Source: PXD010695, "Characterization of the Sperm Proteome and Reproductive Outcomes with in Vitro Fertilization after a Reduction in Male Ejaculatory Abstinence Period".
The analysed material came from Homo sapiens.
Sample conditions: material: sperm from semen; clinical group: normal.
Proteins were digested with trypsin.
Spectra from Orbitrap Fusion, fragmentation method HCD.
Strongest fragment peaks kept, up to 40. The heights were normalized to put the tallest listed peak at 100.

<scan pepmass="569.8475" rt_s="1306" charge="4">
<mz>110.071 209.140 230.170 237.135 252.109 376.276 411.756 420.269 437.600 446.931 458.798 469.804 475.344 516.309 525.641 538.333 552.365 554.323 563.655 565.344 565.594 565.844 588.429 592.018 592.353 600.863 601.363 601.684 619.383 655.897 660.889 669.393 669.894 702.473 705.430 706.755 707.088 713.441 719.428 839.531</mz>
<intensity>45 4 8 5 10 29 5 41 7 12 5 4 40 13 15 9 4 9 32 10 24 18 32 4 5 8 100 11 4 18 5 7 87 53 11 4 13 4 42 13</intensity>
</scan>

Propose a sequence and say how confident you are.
{"(tmt)-SIK(tmt)ELGDHVHNLVK(tmt)": "very high"}

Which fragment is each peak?
y1 (376.276), y2 (475.344), y3 (588.429), y4 (702.473), y5 (839.531), y5++ (420.269), y6++ (469.804), y7++ (538.333), b4++ (458.798), b7++ (601.363), b8++ (669.894), b8+++ (446.931), b9++ (719.428), b10+++ (525.641), b11+++ (563.655), y5-NH3++ (411.756), b7-H2O++ (592.353), b8-H2O++ (660.889), parent-H2O++++ (565.344), parent-NH3++++ (565.594), HV-CO internal (209.140), HV internal (237.135), HN internal (252.109), immonium H (110.071), tag ion (230.170), parent-NH3++++ isotope (565.844)

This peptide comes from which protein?
Ferritin, mitochondrial (FTMT, Q8N4E7), residues 204 to 217.